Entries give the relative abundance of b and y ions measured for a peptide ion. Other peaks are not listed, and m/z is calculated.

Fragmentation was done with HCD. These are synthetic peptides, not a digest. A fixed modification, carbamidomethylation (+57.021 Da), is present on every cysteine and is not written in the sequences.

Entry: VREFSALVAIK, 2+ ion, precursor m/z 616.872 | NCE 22
147.113, 0.671 [y1]
256.177, 0.096 [b2]
260.197, 0.430 [y2]
331.234, 0.378 [y3]
402.224, 0.096 [b7++]
430.302, 0.076 [y4]
451.758, 0.555 [b8++]
487.277, 0.817 [b9++]
543.819, 0.229 [b10++]
690.357, 0.059 [b6]
803.441, 0.273 [b7]
848.524, 0.054 [y8]
902.509, 0.352 [b8]
973.547, 1.000 [b9]
977.567, 0.119 [y9]
1086.631, 0.717 [b10]

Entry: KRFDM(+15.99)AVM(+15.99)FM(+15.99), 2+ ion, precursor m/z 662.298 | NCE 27
166.053, 0.749 [y1]
285.203, 0.048 [b2]
313.122, 1.000 [y2]
383.189, 0.033 [b6++]
432.723, 0.124 [b7++]
460.157, 0.461 [y3]
506.241, 0.385 [b8++]
547.299, 0.318 [b4]
559.225, 0.062 [y4]
579.775, 0.296 [b9++]
694.334, 0.107 [b5]
765.371, 0.136 [b6]
777.298, 0.065 [y6]
864.440, 0.746 [b7]
1011.475, 0.582 [b8]
1158.543, 0.193 [b9]
1195.495, 0.025 [y9]

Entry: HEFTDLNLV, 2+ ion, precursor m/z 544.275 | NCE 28
118.086, 0.106 [y1]
231.170, 0.162 [y2]
267.109, 0.049 [b2]
372.172, 0.028 [b6++]
485.735, 0.062 [b8++]
630.252, 0.474 [b5]
743.336, 0.316 [b6]
857.379, 1.000 [b7]
970.463, 0.093 [b8]

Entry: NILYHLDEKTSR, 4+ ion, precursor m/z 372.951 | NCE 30
175.119, 0.369 [y1]
228.134, 0.038 [b2]
246.150, 0.058 [y4++]
262.151, 0.438 [y2]
310.672, 0.317 [y5++]
329.174, 0.156 [y8+++]
363.199, 1.000 [y3]
368.185, 0.143 [y6++]
383.528, 0.313 [y9+++]
421.223, 0.159 [y10+++]
424.727, 0.212 [y7++]
491.294, 0.188 [y4]
493.257, 0.944 [y8++]
574.788, 0.348 [y9++]
620.336, 0.127 [y5]
735.363, 0.310 [y6]
848.447, 0.321 [y7]

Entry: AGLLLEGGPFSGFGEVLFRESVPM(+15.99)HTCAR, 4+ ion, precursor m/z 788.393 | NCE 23
175.119, 0.055 [y1]
242.150, 0.385 [b3]
355.234, 0.405 [b4]
444.694, 0.204 [y7++]
468.318, 0.302 [b5]
494.229, 0.022 [y8++]
597.361, 0.265 [b6]
654.382, 0.108 [b7]
703.672, 0.041 [y18+++]
711.404, 0.084 [b8]
732.682, 0.033 [y19+++]
814.056, 0.389 [y21+++]
833.063, 0.350 [y22+++]
852.070, 1.000 [y23+++]
888.381, 0.092 [y7]
895.085, 0.706 [y24+++]
932.779, 0.496 [y25+++]
974.520, 0.132 [b19++]
1055.004, 0.099 [y18++]

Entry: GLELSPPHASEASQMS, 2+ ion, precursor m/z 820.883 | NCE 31
171.113, 0.828 [b2]
237.090, 0.391 [y2]
300.155, 0.819 [b3]
365.149, 0.050 [y3]
413.239, 0.160 [b4]
452.181, 0.021 [y4]
500.271, 0.247 [b5]
595.296, 0.048 [b12++]
597.324, 0.025 [b6]
638.812, 0.021 [b13++]
702.841, 0.035 [b14++]
768.362, 0.019 [b15++]
810.330, 0.019 [y8]
831.436, 0.056 [b8]
902.473, 0.117 [b9]
947.389, 0.259 [y9]
989.505, 0.051 [b10]
1044.442, 0.160 [y10]
1118.548, 0.116 [b11]
1141.494, 1.000 [y11]
1189.585, 0.196 [b12]
1228.526, 0.365 [y12]
1276.617, 0.211 [b13]
1341.610, 0.074 [y13]
1404.675, 0.349 [b14]

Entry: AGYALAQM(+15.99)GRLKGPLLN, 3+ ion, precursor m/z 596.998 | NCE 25
129.066, 0.046 [b2]
133.061, 0.161 [y1]
246.145, 0.037 [y2]
292.129, 0.478 [b3]
363.166, 0.296 [b4]
455.795, 0.002 [y8++]
456.282, 0.013 [y4]
476.250, 0.109 [b5]
484.306, 0.027 [y9++]
513.303, 0.039 [y5]
518.256, 0.005 [b10++]
547.287, 0.046 [b6]
557.824, 0.045 [y10++]
621.853, 0.232 [y11++]
638.845, 0.004 [b12++]
641.398, 0.008 [y6]
657.372, 0.959 [y12++]
667.356, 0.002 [b13++]
675.346, 0.007 [b7]
713.914, 1.000 [y13++]
749.432, 0.831 [y14++]
754.482, 0.005 [y7]
772.424, 0.032 [b15++]
828.966, 0.066 [b16++]
830.964, 0.111 [y15++]
859.475, 0.102 [y16++]
967.605, 0.002 [y9]
1035.504, 0.003 [b10]
1148.588, 0.006 [b11]

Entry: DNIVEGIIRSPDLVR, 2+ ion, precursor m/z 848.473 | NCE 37
175.119, 0.675 [y1]
230.077, 0.972 [b2]
274.187, 0.058 [y2]
343.161, 0.472 [b3]
387.271, 1.000 [y3]
421.746, 0.009 [y7++]
442.230, 0.111 [b4]
478.288, 0.013 [y8++]
502.298, 0.023 [y4]
534.830, 0.007 [y9++]
563.341, 0.499 [y10++]
571.272, 0.025 [b5]
599.351, 0.122 [y5]
627.862, 0.037 [y11++]
628.294, 0.056 [b6]
677.396, 0.054 [y12++]
686.383, 0.181 [y6]
733.938, 0.037 [y13++]
741.378, 0.022 [b7]
790.960, 0.709 [y14++]
955.568, 0.013 [y8]
1010.563, 0.067 [b9]
1125.674, 0.013 [y10]
1194.648, 0.174 [b11]
1254.716, 0.012 [y11]
1309.675, 0.452 [b12]
1422.759, 0.041 [b13]
1521.827, 0.048 [b14]

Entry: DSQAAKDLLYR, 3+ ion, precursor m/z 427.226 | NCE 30
175.119, 0.449 [y1]
203.066, 0.164 [b2]
226.137, 0.036 [y3++]
338.182, 0.928 [y2]
402.162, 0.047 [b4]
404.240, 0.380 [y6++]
439.758, 0.285 [y7++]
451.266, 0.883 [y3]
473.199, 0.128 [b5]
475.277, 0.642 [y8++]
539.306, 0.164 [y9++]
564.350, 0.516 [y4]
582.822, 0.183 [y10++]
601.294, 0.040 [b6]
679.377, 1.000 [y5]
716.321, 0.293 [b7]
807.472, 0.174 [y6]
829.405, 0.060 [b8]
878.509, 0.204 [y7]
949.547, 0.060 [y8]